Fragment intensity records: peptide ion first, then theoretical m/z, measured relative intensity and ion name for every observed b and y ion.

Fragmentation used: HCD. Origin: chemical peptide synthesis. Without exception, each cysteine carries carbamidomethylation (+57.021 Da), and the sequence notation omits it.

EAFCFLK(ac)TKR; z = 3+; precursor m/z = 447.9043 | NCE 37
mz:175.119 ab:450 [y1]
mz:201.087 ab:50 [b2]
mz:202.634 ab:10 [y3^2]
mz:287.687 ab:230 [y4^2]
mz:303.214 ab:140 [y2]
mz:344.229 ab:320 [y5^2]
mz:404.262 ab:519 [y3]
mz:417.763 ab:310 [y6^2]
mz:497.779 ab:340 [y7^2]
mz:571.313 ab:50 [y8^2]
mz:574.367 ab:999 [y4]
mz:687.451 ab:889 [y5]
mz:834.520 ab:519 [y6]
mz:994.550 ab:110 [y7]

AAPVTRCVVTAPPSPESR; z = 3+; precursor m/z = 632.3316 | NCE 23
mz:385.196 ab:999 [y7^2]
mz:420.714 ab:36 [y8^2]
mz:428.229 ab:36 [b8^2]
mz:477.763 ab:107 [b9^2]
mz:528.287 ab:143 [b10^2]
mz:563.805 ab:178 [b11^2]
mz:672.331 ab:250 [y6]
mz:769.384 ab:999 [y7]
mz:840.421 ab:107 [y8]
mz:855.451 ab:36 [b8]
mz:876.957 ab:143 [y16^2]
mz:941.469 ab:143 [y9]
mz:954.519 ab:36 [b9]
mz:1126.604 ab:250 [b11]

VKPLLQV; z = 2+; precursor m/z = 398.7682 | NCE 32
mz:118.086 ab:999 [y1]
mz:228.171 ab:450 [b2]
mz:246.145 ab:330 [y2]
mz:276.199 ab:80 [b5^2]
mz:359.229 ab:130 [y3]
mz:438.307 ab:260 [b4]
mz:551.392 ab:150 [b5]
mz:569.366 ab:260 [y5]
mz:679.450 ab:80 [b6]
mz:697.461 ab:310 [y6]

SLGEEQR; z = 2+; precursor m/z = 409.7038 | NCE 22
mz:175.119 ab:20 [y1]
mz:201.123 ab:220 [b2]
mz:258.145 ab:20 [b3]
mz:303.178 ab:30 [y2]
mz:309.646 ab:10 [y5^2]
mz:366.188 ab:60 [y6^2]
mz:432.220 ab:60 [y3]
mz:561.263 ab:40 [y4]
mz:618.284 ab:999 [y5]

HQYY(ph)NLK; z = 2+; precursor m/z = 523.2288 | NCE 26
mz:147.113 ab:440 [y1]
mz:260.197 ab:110 [y2]
mz:266.125 ab:549 [b2]
mz:336.613 ab:30 [b4^2]
mz:374.240 ab:60 [y3]
mz:429.188 ab:100 [b3]
mz:450.176 ab:20 [b6^2]
mz:454.699 ab:100 [y6^2]
mz:617.269 ab:90 [y4]
mz:672.218 ab:70 [b4]
mz:780.333 ab:999 [y5]
mz:786.261 ab:350 [b5]
mz:899.345 ab:509 [b6]
mz:908.391 ab:290 [y6]

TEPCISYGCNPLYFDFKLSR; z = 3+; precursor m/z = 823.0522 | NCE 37
mz:175.119 ab:190 [y1]
mz:231.098 ab:290 [b2]
mz:262.151 ab:170 [y2]
mz:325.703 ab:30 [y5^2]
mz:375.235 ab:250 [y3]
mz:456.751 ab:50 [y7^2]
mz:503.330 ab:170 [y4]
mz:538.282 ab:80 [y8^2]
mz:594.824 ab:30 [y9^2]
mz:601.265 ab:20 [b5]
mz:643.351 ab:190 [y10^2]
mz:650.398 ab:739 [y5]
mz:700.372 ab:20 [y11^2]
mz:765.425 ab:400 [y6]
mz:808.898 ab:20 [y13^2]
mz:890.430 ab:40 [y14^2]
mz:912.494 ab:789 [y7]
mz:933.946 ab:40 [y15^2]
mz:1075.557 ab:999 [y8]
mz:1188.641 ab:190 [y9]
mz:1285.694 ab:709 [y10]
mz:1399.737 ab:140 [y11]
mz:1559.767 ab:20 [y12]
mz:1616.789 ab:100 [y13]
mz:1779.852 ab:30 [y14]
mz:1866.884 ab:40 [y15]

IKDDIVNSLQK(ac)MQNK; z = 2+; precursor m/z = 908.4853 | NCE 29
mz:147.113 ab:90 [y1]
mz:242.186 ab:240 [b2]
mz:261.156 ab:300 [y2]
mz:357.213 ab:70 [b3]
mz:389.214 ab:260 [y3]
mz:472.240 ab:539 [b4]
mz:520.255 ab:400 [y4]
mz:585.324 ab:280 [b5]
mz:684.393 ab:360 [b6]
mz:690.360 ab:370 [y5]
mz:798.436 ab:180 [b7]
mz:818.419 ab:250 [y6]
mz:851.943 ab:380 [y14^2]
mz:885.468 ab:50 [b8]
mz:931.503 ab:190 [y7]
mz:1018.535 ab:480 [y8]
mz:1126.610 ab:140 [b10]
mz:1132.578 ab:999 [y9]
mz:1231.646 ab:819 [y10]
mz:1296.716 ab:80 [b11]
mz:1344.730 ab:150 [y11]
mz:1427.756 ab:60 [b12]
mz:1555.815 ab:60 [b13]
mz:1574.784 ab:460 [y13]

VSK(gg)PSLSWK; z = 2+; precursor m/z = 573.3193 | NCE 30
mz:147.113 ab:110 [y1]
mz:187.108 ab:50 [b2]
mz:333.192 ab:40 [y2]
mz:420.224 ab:70 [y3]
mz:429.246 ab:140 [b3]
mz:480.269 ab:270 [y7^2]
mz:523.785 ab:220 [y8^2]
mz:533.308 ab:20 [y4]
mz:620.340 ab:40 [y5]
mz:717.393 ab:999 [y6]
mz:959.531 ab:100 [y7]
mz:999.526 ab:20 [b8]
mz:1046.563 ab:100 [y8]

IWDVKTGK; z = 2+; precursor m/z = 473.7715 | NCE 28
mz:147.113 ab:30 [y1]
mz:204.134 ab:20 [y2]
mz:300.171 ab:200 [b2]
mz:305.182 ab:80 [y3]
mz:415.198 ab:70 [b3]
mz:417.229 ab:230 [y7^2]
mz:433.277 ab:90 [y4]
mz:532.345 ab:160 [y5]
mz:647.372 ab:999 [y6]
mz:833.452 ab:609 [y7]

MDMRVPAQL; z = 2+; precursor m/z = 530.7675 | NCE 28
mz:132.102 ab:280 [y1]
mz:247.075 ab:220 [b2]
mz:260.160 ab:180 [y2]
mz:317.146 ab:50 [b5^2]
mz:331.198 ab:30 [y3]
mz:365.672 ab:130 [b6^2]
mz:401.191 ab:210 [b7^2]
mz:428.250 ab:170 [y4]
mz:465.220 ab:270 [b8^2]
mz:527.319 ab:70 [y5]
mz:534.216 ab:200 [b4]
mz:633.285 ab:589 [b5]
mz:730.337 ab:20 [b6]
mz:801.375 ab:999 [b7]
mz:814.460 ab:230 [y7]
mz:929.433 ab:609 [b8]